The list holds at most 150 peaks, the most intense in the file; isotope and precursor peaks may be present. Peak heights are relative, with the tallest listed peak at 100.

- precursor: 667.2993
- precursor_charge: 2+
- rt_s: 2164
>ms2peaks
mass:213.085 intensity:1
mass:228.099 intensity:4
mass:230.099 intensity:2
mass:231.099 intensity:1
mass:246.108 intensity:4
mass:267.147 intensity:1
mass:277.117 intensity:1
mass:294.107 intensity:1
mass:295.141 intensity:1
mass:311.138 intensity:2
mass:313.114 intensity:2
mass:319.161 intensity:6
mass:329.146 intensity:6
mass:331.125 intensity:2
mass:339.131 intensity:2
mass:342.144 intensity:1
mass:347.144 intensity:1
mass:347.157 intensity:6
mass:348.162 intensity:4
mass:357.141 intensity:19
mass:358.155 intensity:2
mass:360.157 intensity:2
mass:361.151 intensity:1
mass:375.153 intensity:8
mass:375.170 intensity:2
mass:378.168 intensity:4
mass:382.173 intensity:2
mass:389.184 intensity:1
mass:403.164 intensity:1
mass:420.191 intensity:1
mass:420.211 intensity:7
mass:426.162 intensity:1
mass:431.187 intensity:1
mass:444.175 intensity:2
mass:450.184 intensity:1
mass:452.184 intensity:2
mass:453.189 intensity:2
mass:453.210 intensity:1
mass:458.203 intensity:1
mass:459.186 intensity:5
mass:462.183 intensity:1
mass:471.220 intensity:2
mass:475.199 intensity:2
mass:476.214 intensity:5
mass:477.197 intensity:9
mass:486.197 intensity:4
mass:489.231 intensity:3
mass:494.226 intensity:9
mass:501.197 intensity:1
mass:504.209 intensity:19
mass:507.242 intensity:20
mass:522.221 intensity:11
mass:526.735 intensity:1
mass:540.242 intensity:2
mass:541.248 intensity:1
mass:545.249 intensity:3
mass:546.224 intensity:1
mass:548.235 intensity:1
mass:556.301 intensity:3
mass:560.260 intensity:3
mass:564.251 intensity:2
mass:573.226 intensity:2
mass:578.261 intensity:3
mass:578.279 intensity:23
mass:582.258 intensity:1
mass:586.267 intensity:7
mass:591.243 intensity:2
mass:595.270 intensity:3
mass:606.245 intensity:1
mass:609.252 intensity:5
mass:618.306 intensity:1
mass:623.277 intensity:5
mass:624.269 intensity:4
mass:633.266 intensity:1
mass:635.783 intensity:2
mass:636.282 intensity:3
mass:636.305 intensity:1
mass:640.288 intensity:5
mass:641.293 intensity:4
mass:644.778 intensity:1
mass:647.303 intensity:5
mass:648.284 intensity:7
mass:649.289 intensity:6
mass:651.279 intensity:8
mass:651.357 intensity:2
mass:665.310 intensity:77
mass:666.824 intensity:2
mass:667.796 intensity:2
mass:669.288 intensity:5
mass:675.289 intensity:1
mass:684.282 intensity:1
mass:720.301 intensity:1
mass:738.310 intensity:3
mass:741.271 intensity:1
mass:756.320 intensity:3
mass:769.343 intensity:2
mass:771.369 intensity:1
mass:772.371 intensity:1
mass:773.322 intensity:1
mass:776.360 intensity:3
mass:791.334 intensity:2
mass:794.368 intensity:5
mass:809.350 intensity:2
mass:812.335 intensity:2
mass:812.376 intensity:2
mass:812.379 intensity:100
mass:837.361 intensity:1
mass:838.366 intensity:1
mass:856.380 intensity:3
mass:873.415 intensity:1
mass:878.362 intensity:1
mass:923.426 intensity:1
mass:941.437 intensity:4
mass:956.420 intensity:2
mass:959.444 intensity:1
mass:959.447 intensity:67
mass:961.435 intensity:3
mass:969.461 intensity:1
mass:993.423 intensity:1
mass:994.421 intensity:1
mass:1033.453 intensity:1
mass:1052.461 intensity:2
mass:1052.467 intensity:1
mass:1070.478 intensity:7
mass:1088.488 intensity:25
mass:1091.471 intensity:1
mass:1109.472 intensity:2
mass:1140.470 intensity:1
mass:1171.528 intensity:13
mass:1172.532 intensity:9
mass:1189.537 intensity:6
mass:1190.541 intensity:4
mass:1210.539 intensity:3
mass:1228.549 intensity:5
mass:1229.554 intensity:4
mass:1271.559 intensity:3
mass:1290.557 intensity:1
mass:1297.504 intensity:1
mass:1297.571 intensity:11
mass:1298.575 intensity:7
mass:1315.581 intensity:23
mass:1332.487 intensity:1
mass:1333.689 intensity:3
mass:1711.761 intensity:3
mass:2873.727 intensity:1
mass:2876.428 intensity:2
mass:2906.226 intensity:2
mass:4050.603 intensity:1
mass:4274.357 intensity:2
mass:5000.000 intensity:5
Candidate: SGTEFFSASTDGK (confidence 0.99)
PTMs: none
Molecular formula: C57H84N14O23
Monoisotopic mass: 1332.5834 Da
Precursor mass error: +0.5 ppm
Share of listed intensity explained: 69%
Backbone bonds with an ion: 9 of 12
Neutral mass: 1332.584 Da
Order taken from the database: S1-G2, D11-K13
Ions assigned:
  213.085 int(TE-H2O)
  228.099 b3-H2O+
  231.099 int(TE)
  246.108 b3+
  277.117 int(EF)
  319.161 y3+
  347.157 a4+
  357.141 b4-H2O+
  360.157 int(TEF-H2O)
  375.153 b4+
  378.168 int(TEF)
  382.173 int(FFS)
  420.211 y4+
  453.210 int(FFSA)
  471.220 y9-H2O++
  489.231 y5-H2O+
  494.226 a5+
  504.209 b5-H2O+
  507.242 y5+
  522.221 b5+
  578.279 y6+
  586.267 y11-H2O++
  595.270 y11++
  641.293 a6+
  647.303 y7-H2O+
  648.284 y7-NH3+
  649.289 y7-NH3+ 13C
  651.279 b6-H2O+
  665.310 y7+
  669.288 b6+
  738.310 b7-H2O+
  756.320 b7+
  794.368 y8-H2O+
  809.350 b8-H2O+
  812.379 y8+
  941.437 y9-H2O+
  959.447 y9+
  1070.478 y10-H2O+
  1088.488 y10+
  1171.528 y11-H2O+
  1172.532 y11-H2O+ 13C
  1189.537 y11+
  1190.541 y11+ 13C
  1228.549 y12-H2O+
  1229.554 y12-H2O+ 13C

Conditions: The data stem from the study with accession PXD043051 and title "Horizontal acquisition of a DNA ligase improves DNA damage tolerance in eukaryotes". Source organism: Adineta vaga. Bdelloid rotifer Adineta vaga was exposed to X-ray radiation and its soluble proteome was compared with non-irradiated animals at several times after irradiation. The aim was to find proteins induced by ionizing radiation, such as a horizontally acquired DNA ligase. Recorded for this sample: material: whole animal soluble protein extract. Cleaved with trypsin. Measured on timsTOF Pro.